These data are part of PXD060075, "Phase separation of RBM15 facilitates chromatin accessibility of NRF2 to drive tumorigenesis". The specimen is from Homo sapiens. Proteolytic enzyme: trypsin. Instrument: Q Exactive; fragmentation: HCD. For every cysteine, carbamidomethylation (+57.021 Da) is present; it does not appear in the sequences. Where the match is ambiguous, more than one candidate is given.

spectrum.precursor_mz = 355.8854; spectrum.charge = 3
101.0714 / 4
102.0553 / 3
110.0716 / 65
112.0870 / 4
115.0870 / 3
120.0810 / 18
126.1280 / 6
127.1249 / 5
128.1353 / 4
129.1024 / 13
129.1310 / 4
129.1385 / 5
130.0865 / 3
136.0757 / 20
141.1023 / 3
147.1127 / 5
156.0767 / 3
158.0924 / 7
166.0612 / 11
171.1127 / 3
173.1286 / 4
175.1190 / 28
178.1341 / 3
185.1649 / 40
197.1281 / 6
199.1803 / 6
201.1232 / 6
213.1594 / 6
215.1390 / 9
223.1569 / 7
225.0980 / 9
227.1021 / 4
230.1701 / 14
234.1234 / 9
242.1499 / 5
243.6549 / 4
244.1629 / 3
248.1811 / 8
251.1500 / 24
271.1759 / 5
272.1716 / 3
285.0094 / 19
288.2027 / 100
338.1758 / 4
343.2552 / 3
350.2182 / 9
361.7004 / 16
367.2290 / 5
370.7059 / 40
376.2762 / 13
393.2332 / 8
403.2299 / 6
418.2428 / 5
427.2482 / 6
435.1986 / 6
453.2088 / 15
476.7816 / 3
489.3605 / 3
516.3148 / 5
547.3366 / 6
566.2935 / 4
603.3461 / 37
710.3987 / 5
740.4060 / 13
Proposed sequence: IVLHSLDLR, probability 99%
Elemental formula: C48H84N14O13; Calculated monoisotopic mass: 1064.6342 Da; Intensity explained: 64%; Cleavages seen: 8 of 8; Source protein: tRNA (guanine(26)-N(2))-dimethyltransferase (TRMT1, Q9NXH9); Location: 294-302; Organism: Homo sapiens; Measured neutral mass: 1064.634 Da; Residues whose order the peaks leave open: none
Ions assigned: 288.2027: y2; 110.0716: immonium H; 370.7059: y6^2+; 185.1649: a2; 603.3461: y5; 175.1190: y1; 251.1500: internal LH; 361.7004: y6-18^2+; 453.2088: internal HSLD; 740.4060: y6; 350.2182: internal VLH; 225.0980: internal HS; 223.1569: internal LH-28; 158.0924: y1-17; 201.1232: internal SL; 213.1594: b2; 427.2482: y7^2+; 403.2299: y3; 516.3148: y4; 271.1759: y2-17; 418.2428: y7-18^2+; 112.0870: immonium R-17; 173.1286: internal SL-28; 476.7816: y8^2+